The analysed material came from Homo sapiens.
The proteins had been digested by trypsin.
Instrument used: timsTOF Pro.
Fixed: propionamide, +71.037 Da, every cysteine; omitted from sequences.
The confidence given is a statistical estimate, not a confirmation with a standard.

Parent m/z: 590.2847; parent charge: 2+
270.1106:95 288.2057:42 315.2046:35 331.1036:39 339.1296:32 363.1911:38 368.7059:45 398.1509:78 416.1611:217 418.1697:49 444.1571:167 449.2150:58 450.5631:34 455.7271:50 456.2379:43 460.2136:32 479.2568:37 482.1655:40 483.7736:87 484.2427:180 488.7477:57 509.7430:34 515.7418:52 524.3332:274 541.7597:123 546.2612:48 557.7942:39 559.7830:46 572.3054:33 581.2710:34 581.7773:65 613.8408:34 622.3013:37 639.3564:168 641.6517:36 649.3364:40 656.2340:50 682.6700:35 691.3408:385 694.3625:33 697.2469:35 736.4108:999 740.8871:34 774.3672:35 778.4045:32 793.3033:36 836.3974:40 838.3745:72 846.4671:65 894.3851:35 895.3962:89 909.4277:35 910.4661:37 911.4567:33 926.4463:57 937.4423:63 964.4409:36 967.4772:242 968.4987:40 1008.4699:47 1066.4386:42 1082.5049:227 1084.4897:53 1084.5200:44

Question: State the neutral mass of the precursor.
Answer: 1178.555 Da. Working: subtract the proton mass 1.00728 from the m/z, then multiply by 2.

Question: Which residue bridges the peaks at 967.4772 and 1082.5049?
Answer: Subtraction gives 115.0277, which matches the residue mass of aspartate (D) (115.0269).

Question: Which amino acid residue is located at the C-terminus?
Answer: That is arginine (R).

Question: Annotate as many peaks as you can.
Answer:
  270.1106 b3
  288.2057 y2
  368.7059 y6²⁺
  416.1611 a4
  444.1571 b4
  449.2150 PDHV internal
  455.7271 y7²⁺
  484.2427 y8²⁺
  524.3332 y4
  541.7597 y9²⁺
  581.2710 precursor-H2O²⁺
  581.7773 precursor-NH3²⁺
  639.3564 y5
  656.2340 b6
  736.4108 y6
  793.3033 b7
  910.4661 y7
  967.4772 y8
  1082.5049 y9

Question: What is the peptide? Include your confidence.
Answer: PDGCPDHVLR - confident

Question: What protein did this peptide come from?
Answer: Neurochondrin (NCDN, Q9UBB6), residues 95 to 104.

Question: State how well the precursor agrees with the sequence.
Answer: A theoretical m/z of 590.2824 puts the error at +3.9 ppm.

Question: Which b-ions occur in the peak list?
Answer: b3, b4, b6 and b7.